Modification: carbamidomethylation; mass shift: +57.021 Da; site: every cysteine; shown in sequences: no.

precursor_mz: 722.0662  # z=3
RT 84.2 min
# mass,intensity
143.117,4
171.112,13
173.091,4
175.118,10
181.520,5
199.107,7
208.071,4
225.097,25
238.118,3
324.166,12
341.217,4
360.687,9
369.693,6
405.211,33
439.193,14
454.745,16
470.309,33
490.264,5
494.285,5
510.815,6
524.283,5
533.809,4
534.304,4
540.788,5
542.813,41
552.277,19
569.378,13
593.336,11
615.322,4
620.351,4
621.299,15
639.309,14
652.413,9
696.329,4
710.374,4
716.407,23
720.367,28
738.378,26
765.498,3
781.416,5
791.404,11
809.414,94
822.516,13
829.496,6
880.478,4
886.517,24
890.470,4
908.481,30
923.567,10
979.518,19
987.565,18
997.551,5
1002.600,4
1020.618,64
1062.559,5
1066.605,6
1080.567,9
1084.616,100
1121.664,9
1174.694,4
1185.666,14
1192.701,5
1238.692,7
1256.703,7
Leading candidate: SHVDISVAVATPTGLM(+15.99)VPVVR [secure]
Elemental formula: C95H162N26O29S | Precursor mass error: +2.1 ppm | From protein: dihydrolipoyllysine-residue succinyltransferase (TGME49_219550, A0A125YJF1) | Position in protein: 330-350 | Organism: Toxoplasma gondii | Order taken from the database: S1-H2, P18-V20
Peaks accounted for: internal VA-CO 143.117; internal VA 171.112; internal AT 173.091; y1 175.118; internal TP 199.107; b2 225.097; b3 324.166; internal VAVA 341.217; b7-H2O²⁺ 360.687; b7²⁺ 369.693; b8²⁺ 405.211; b4 439.193; b9²⁺ 454.745; y4 470.309; b10²⁺ 490.264; y9²⁺ 494.285; y10-CH4SO²⁺ 510.815; a5 524.283; y10-H2O²⁺ 533.809; y10-NH3²⁺ 534.304; b11²⁺ 540.788; y10²⁺ 542.813; b5 552.277; y5 569.378; y11²⁺ 593.336; b6-H2O 621.299; b6 639.309; y6-CH4SO 652.413; y6 716.407; b7-H2O 720.367; b7 738.378; y7-CH4SO 765.498; a8 781.416; b8-H2O 791.404; b8 809.414; y8-CH4SO 822.516; y7 829.496; y8 886.517; b9-H2O 890.470; b9 908.481; y9-CH4SO 923.567; b10 979.518; y9 987.565; y10-CH4SO 1020.618; b11-H2O 1062.559; y10-H2O 1066.605; b11 1080.567; y10 1084.616; y11-CH4SO 1121.664; y11 1185.666; y12-CH4SO 1192.701; y12-H2O 1238.692; y12 1256.703

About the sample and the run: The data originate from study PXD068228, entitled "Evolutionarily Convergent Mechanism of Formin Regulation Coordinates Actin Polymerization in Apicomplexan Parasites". Material from Toxoplasma gondii ME49 was analysed. The sample: strain: ME49; extract: in-gel tryptic digest. The sample was digested using trypsin. The mass spectrometer was Orbitrap Eclipse.